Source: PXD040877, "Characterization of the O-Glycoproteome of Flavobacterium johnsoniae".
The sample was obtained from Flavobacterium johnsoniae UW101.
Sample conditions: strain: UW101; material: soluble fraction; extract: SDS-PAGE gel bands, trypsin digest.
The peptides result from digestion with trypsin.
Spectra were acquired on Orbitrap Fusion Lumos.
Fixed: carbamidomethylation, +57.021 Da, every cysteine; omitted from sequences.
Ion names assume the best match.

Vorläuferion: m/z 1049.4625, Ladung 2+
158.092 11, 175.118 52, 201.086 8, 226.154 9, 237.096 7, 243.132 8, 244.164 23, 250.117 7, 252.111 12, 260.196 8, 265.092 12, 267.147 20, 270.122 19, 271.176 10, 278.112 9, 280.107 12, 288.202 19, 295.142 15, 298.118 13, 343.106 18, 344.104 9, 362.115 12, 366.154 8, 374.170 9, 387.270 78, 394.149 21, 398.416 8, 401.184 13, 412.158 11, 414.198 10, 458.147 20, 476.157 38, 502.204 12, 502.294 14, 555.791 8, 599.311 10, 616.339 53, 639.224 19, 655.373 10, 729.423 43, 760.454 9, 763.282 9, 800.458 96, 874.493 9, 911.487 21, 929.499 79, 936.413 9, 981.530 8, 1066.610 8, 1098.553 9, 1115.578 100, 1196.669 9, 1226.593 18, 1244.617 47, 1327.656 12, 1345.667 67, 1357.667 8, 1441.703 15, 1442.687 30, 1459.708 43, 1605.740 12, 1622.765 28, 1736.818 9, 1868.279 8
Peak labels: y1 +R (175.118) | y2 +L (288.202) | y3 +V (387.270) | y4 +D (502.294) | y5 +N (616.339) | y6 +L (729.423) | y7 +A (800.458) | y8 +E (929.499) | y9 +W (1115.578) | y10 +E (1244.617) | y11 +T (1345.667) | y12 +N (1459.708) | y13 +Y (1622.765) | y14 +N (1736.818) | b2 +(fo)-M(ox)W (362.115) | b3 +N (476.157) | b4 +Y (639.224) | y1-NH3 (158.092) | y2-NH3 (271.176) | y5-NH3 (599.311) | y8-H2O (911.487) | y9-NH3 (1098.553) | y11-H2O (1327.656) | y12-H2O (1441.703) | y12-NH3 (1442.687) | y13-NH3 (1605.740) | b2-CH4SO (298.118) | b2-H2O (344.104) | b3-CH4SO (412.158) | b3-H2O (458.147) | internal-EA (201.086) | internal-NY-CO (250.117) | internal-NY (278.112) | internal-ALND (414.198)
Best candidate: (fo)-M(ox)WNYNTEWEALNDVLR
Match confidence: 0.55
Lower-ranked matches: (fo)-MW(ox)NYNTEWEALNDVLR, probability 0.30
Localization is not certain.
Protein match: Leucine dehydrogenase (Fjoh_2201, A5FHT8)
Location: 84-99
Taxon: Flavobacterium johnsoniae
Neutral mass: 2096.910 Da